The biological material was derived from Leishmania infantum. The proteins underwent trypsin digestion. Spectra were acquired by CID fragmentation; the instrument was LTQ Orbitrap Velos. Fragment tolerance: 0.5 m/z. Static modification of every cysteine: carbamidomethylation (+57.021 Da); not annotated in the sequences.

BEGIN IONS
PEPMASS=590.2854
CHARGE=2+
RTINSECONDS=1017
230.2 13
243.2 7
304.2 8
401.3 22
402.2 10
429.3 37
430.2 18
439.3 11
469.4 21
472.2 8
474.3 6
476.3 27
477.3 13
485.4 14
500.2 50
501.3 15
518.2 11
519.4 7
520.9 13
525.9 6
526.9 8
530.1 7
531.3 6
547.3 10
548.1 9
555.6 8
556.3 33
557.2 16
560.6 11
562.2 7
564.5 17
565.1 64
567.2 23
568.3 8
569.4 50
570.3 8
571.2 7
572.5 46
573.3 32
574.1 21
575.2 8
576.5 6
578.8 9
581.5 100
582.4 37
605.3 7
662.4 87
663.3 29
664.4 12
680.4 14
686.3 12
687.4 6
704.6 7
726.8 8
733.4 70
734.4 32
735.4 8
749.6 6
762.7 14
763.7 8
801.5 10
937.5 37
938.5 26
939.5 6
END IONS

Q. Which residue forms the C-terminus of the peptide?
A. Arginine (R).

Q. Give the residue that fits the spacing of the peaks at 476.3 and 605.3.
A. Here the gap is 129.0, a match for glutamate (E) with its residue mass of 129.0.

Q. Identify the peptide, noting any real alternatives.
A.
1. ELGFAGETAER	high

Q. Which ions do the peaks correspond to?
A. b2 243.2, y2 304.2, b4-18 429.3, y9^2 469.4, y4 476.3, b5-18 500.2, b5-18 M+1 501.3, b5 518.2, y10^2 525.9, precursor-18^2 581.5, y5 605.3, y6 662.4, y6 M+1 663.3, b7-18 686.3, b7-18 M+1 687.4, b7 704.6, y7 733.4, y7 M+1 734.4, y9 937.5, y9 M+1 938.5